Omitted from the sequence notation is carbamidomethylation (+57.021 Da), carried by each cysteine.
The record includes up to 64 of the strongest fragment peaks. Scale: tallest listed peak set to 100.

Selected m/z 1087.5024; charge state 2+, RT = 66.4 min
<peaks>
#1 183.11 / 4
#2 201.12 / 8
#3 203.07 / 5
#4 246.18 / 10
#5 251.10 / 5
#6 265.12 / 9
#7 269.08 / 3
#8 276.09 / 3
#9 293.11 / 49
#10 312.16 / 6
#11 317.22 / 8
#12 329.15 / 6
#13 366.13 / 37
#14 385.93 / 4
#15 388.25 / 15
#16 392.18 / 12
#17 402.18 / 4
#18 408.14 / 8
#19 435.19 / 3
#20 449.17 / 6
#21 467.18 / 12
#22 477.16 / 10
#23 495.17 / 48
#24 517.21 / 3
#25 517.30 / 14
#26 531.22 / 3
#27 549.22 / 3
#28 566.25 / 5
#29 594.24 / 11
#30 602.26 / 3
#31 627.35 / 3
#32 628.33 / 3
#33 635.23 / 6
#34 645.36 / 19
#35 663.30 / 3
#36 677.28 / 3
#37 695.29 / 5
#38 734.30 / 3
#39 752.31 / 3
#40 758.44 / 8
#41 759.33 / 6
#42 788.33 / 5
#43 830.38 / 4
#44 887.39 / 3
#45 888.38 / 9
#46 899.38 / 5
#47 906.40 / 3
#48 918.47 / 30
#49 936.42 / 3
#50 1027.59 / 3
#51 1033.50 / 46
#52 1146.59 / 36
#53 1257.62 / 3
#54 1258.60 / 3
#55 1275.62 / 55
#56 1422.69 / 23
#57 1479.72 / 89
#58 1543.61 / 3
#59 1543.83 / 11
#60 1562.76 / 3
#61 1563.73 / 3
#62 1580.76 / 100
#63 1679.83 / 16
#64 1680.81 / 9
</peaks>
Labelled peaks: y2+ +VK at 246.18, y3+ +A at 317.22, y4+ +A at 388.25, y5+ +E at 517.30, y6+ +Q at 645.36, y7+ +L at 758.44, y8+ +C at 918.47, y9+ +D at 1033.50, y10+ +L at 1146.59, y11+ +E at 1275.62, y12+ +F at 1422.69, y13+ +G at 1479.72, y14+ +T at 1580.76, y15+ +V at 1679.83, b2+ +SD at 203.07, b3+ +Y at 366.13, b4+ +E at 495.17, b5+ +V at 594.24, b6+ +T at 695.29, b7+ +G at 752.31, b8+ +F at 899.38, y6-H2O+ at 627.35, y6-NH3+ at 628.33, y11-H2O+ at 1257.62, y11-NH3+ at 1258.60, y14-H2O+ at 1562.76, y14-NH3+ at 1563.73, b4-H2O+ at 477.16, b6-H2O+ at 677.28, b7-H2O+ at 734.30, a4+ at 467.18, a5+ at 566.25, int VT-H2O at 183.11, int VT at 201.12, int YE-CO at 265.12, int YE at 293.11, int QEA at 329.15, int YEV at 392.18, int CLQ at 402.18, int DYE at 408.14, int TGFE at 435.19, int DCLQ at 517.21
Leading candidate: SDYEVTGFELDCLQEAAVK
How sure: confident, 99%
Modifications: only the fixed ones
Molecular formula: C94H144N22O35S
Precursor error: +0.8 ppm
Explained intensity: 88%
Bond coverage: 16 of 18
From protein: Galactokinase (galK, A0A0B7GUW5)
Neutral mass: 2172.990 Da
Residues the ladder does not order: S1-D2, V18-K19

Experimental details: Conditions of this sample: organism: Treponema phagedenis; material: cell pellet. The digesting enzyme was trypsin. Acquisition was done on Q Exactive.